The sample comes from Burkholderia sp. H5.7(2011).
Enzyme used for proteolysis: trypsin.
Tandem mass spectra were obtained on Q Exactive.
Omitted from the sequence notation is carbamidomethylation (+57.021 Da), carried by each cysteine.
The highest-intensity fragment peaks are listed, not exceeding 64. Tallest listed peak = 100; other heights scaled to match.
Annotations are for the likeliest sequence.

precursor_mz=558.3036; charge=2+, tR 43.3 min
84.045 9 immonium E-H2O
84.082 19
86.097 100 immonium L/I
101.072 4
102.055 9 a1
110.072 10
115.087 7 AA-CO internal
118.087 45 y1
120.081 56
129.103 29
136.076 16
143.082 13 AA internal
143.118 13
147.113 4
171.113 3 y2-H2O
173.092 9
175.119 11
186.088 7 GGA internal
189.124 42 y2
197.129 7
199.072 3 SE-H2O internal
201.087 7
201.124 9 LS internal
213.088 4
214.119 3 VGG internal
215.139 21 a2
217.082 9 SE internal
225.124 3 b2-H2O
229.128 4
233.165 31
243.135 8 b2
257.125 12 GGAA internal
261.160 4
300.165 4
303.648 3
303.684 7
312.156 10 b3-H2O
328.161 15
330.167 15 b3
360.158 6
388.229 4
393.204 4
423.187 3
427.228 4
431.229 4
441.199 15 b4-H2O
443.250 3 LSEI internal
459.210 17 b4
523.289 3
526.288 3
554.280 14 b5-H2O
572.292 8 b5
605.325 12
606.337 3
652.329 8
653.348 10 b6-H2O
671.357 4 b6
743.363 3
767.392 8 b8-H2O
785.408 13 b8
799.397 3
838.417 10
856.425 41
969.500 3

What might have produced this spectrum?
ELSEIVGGAAAV [almost certain, 99%]

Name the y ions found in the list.
y1 and y2.